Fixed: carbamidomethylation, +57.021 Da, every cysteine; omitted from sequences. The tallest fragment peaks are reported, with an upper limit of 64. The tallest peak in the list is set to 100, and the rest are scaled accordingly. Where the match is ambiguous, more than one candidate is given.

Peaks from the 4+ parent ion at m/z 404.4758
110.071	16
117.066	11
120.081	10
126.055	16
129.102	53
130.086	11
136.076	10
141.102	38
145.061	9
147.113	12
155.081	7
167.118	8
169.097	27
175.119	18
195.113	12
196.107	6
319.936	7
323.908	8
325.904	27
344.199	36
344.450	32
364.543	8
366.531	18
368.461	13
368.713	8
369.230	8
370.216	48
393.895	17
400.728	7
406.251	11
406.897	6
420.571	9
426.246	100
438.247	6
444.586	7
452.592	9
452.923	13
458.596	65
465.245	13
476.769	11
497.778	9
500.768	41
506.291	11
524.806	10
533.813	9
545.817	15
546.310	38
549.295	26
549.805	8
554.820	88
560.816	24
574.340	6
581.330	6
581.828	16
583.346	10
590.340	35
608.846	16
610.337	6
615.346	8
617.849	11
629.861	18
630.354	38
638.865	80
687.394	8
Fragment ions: [(117.066, "a2"), (141.102, "int. PA-CO"), (145.061, "b2"), (167.118, "int. PP-CO"), (169.097, "int. PA"), (175.119, "y1"), (195.113, "int. PP"), (344.199, "y13⁴⁺"), (344.450, "y13⁴⁺ iso1"), (368.461, "y14⁴⁺"), (368.713, "y14⁴⁺ iso1"), (370.216, "y10³⁺"), (393.895, "y11³⁺"), (426.246, "y12³⁺"), (458.596, "y13³⁺"), (497.778, "y9-NH3²⁺"), (506.291, "y9²⁺"), (545.817, "y10-H2O²⁺"), (546.310, "y10-NH3²⁺"), (554.820, "y10²⁺"), (581.330, "y11-H2O²⁺"), (581.828, "y11-NH3²⁺"), (590.340, "y11²⁺"), (629.861, "y12-H2O²⁺"), (630.354, "y12-NH3²⁺"), (638.865, "y12²⁺"), (687.394, "y13²⁺")]
Possible identities:
- GSPPPAPSGSRVRPPR, secure, 99%
Formula: C69H115N25O20
Theoretical neutral mass: 1613.8750 Da
Bonds covered: 7 of 15

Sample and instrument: Experimental condition: run type: standard. Fragment ions were generated by HCD. No biological sample was used; the peptides were synthesised.